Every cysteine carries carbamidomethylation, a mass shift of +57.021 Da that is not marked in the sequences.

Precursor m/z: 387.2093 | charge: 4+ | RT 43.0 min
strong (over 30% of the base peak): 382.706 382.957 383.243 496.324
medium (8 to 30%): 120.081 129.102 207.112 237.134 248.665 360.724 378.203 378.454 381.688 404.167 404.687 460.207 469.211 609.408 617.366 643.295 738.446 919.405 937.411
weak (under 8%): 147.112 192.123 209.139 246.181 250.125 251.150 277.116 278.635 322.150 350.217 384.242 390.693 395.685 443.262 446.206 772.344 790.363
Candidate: EHHLGSFEIIHVK
Assignment confidence: 99%
Other candidates: none in contention
Calculated monoisotopic mass: 1544.8100 Da
Precursor mass error: -1.2 ppm
Intensity explained: 85%
Bond coverage: 8 of 12
Measured neutral mass: 1544.808 Da
Stretches of unproven order: E1-H3, L4-S6
Fragment annotation:
120.08	imm. F
129.10	y1-H2O
147.11	y1
192.12	y3 2+
209.14	internal HV-CO
237.13	internal HV
246.18	y2
248.67	y4 2+
250.13	b4-H2O 2+
251.15	internal HL
277.12	internal FE
278.64	b5-H2O 2+
322.15	b6-H2O 2+
350.22	internal IHV
360.72	y6-H2O 2+
382.71	precursor-H2O 4+
382.96	precursor-NH3 4+
383.24	y3
395.69	b7-H2O 2+
404.17	b3
404.69	b7 2+
443.26	y7 2+
460.21	b8-H2O 2+
469.21	b8 2+
496.32	y4
609.41	y5
643.30	b6-H2O
738.45	y6
790.36	b7-H2O
919.41	b8-H2O
937.41	b8

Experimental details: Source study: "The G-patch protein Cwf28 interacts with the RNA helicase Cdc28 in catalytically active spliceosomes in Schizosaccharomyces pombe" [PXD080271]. Source organism: Schizosaccharomyces pombe. Sample details: strain: h- cwf28-TAP::KanMX4; genotype: Cwf28 C-terminally TAP-tagged; material: tandem affinity purification eluate from cells; treatment: bait: Cwf28-TAP; medium: YE + 5S, 32 °C; extract: tandem affinity purification, tryptic digest. The proteins had been digested by trypsin. Instrument: LTQ Orbitrap Elite, HCD.